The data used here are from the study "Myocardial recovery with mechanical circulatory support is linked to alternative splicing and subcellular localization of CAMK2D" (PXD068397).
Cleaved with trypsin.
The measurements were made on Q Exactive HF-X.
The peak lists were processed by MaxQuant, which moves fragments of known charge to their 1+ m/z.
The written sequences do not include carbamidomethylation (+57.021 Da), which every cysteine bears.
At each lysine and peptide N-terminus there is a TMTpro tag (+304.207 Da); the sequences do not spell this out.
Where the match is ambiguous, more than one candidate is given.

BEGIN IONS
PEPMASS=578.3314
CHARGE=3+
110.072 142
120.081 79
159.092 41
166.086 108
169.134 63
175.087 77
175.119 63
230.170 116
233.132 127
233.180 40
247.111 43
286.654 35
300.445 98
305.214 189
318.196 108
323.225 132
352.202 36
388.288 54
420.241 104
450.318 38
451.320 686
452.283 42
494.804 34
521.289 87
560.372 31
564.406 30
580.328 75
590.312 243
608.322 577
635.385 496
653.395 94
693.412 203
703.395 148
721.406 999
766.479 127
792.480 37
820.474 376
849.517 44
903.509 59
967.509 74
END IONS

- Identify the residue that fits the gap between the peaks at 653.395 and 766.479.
  Taking the difference yields 113.084, in agreement with leucine or isoleucine (L/I), residue mass 113.084.

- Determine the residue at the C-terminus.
  K (lysine).

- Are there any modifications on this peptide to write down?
  Yep: oxidation on M6 and oxidation on W8.

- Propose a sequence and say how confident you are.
  DTSLVM(+15.99)LW(+15.99)K
Confidence in the match: 90%

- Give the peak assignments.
  159.092 (imm(W)) | 247.111 (int VM(+15.99)) | 305.214 (cleaved tag) | 420.241 (b1) | 451.320 (y1) | 521.289 (b2) | 580.328 (a3) | 590.312 (b3-H2O) | 608.322 (b3) | 635.385 (y2-H2O) | 653.395 (y2) | 693.412 (a4) | 703.395 (b4-H2O) | 721.406 (b4) | 766.479 (y3) | 792.480 (a5) | 820.474 (b5) | 849.517 (y4-CH4SO) | 903.509 (b6-CH4SO) | 967.509 (b6)

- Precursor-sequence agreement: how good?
  Theoretical m/z 578.3315; mass error -0.2 ppm.